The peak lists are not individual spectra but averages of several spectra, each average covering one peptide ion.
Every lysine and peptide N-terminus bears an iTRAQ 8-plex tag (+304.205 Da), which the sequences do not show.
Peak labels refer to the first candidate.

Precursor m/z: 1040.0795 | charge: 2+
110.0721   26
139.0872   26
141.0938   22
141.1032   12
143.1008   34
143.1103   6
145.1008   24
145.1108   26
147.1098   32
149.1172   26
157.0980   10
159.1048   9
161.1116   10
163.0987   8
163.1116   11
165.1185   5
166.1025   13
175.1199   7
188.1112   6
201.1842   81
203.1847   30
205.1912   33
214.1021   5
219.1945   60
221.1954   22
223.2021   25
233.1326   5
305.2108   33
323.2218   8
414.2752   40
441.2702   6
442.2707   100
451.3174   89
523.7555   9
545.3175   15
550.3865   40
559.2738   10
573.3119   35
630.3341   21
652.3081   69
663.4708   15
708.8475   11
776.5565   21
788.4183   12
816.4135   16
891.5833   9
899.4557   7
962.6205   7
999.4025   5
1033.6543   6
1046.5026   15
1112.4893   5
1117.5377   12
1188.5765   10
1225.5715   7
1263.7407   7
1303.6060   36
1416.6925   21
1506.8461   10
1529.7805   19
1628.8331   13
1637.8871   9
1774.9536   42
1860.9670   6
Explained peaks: 442.2707 (b1), 451.3174 (y1), 652.3081 (b9++), 550.3865 (y2), 414.2752 (a1), 1303.6060 (b9), 573.3119 (b2), 305.2108 (intact tag), 110.0721 (imm. H), 776.5565 (y4), 630.3341 (b3), 1416.6925 (b10), 1529.7805 (b11), 816.4135 (b4), 545.3175 (a2), 1046.5026 (b6), 663.4708 (y3), 1628.8331 (b12), 788.4183 (a4), 1117.5377 (b7), 708.8475 (b10++), 559.2738 (b7++), 1506.8461 (y11), 1188.5765 (b8), 1637.8871 (y12), 523.7555 (b6++), 891.5833 (y5), 899.4557 (b5-H2O), 962.6205 (y6), 1263.7407 (y9), 1033.6543 (y7), 441.2702 (internal DLIV)
Rank 1: HMGWTEAADLIVK, firm, 99%
Modifications: only the fixed ones; Bonds covered: 11 of 12

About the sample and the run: The sample material stems from Escherichia coli. Ion dissociation was performed by HCD.